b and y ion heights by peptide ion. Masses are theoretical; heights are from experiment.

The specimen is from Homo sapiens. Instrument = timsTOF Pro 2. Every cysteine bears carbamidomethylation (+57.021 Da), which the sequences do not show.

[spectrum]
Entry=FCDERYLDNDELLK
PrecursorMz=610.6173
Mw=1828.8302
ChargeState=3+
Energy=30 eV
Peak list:
m/z: 423.1333 Int.: 41 b3
m/z: 436.1738 Int.: 68 b6(2+)
m/z: 502.3235 Int.: 47 y4
m/z: 552.1759 Int.: 40 b4
m/z: 664.7642 Int.: 46 b10(2+)
m/z: 704.3594 Int.: 59 y11(2+)
m/z: 729.2855 Int.: 20 b11(2+)
m/z: 731.3934 Int.: 29 y6
m/z: 761.8728 Int.: 50 y12(2+)
m/z: 841.8881 Int.: 100 y13(2+)
m/z: 842.3696 Int.: 59 b13(2+)
m/z: 846.4203 Int.: 47 y7
m/z: 871.3403 Int.: 37 b6
m/z: 959.5044 Int.: 37 y8
m/z: 984.4244 Int.: 48 b7
m/z: 1213.4943 Int.: 33 b9
m/z: 1457.5638 Int.: 14 b11

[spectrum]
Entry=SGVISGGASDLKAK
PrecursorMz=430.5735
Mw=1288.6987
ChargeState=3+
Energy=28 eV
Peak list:
m/z: 346.2449 Int.: 66 y3
m/z: 444.2453 Int.: 68 b5
m/z: 459.3289 Int.: 47 y4
m/z: 523.7957 Int.: 55 y11(2+)
m/z: 574.3559 Int.: 100 y5
m/z: 661.3879 Int.: 62 y6
m/z: 716.3574 Int.: 46 b9
m/z: 789.4465 Int.: 36 y8
m/z: 846.4680 Int.: 28 y9
m/z: 933.5000 Int.: 51 y10

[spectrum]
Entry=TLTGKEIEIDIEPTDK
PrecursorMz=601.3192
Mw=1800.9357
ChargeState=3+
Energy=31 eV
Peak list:
m/z: 215.1390 Int.: 77 b2
m/z: 363.1874 Int.: 67 y3
m/z: 460.2402 Int.: 46 y4
m/z: 501.3031 Int.: 39 b5
m/z: 586.8059 Int.: 91 y10(2+)
m/z: 589.2828 Int.: 49 y5
m/z: 630.3457 Int.: 42 b6
m/z: 651.3272 Int.: 35 y11(2+)
m/z: 702.3668 Int.: 68 y6
m/z: 715.3747 Int.: 83 y12(2+)
m/z: 743.4298 Int.: 87 b7
m/z: 794.4092 Int.: 100 y14(2+)
m/z: 817.3938 Int.: 79 y7
m/z: 828.4224 Int.: 74 b15(2+)
m/z: 850.9513 Int.: 80 y15(2+)
m/z: 872.4724 Int.: 67 b8
m/z: 930.4778 Int.: 49 y8
m/z: 1100.5834 Int.: 52 b10
m/z: 1301.6471 Int.: 45 y11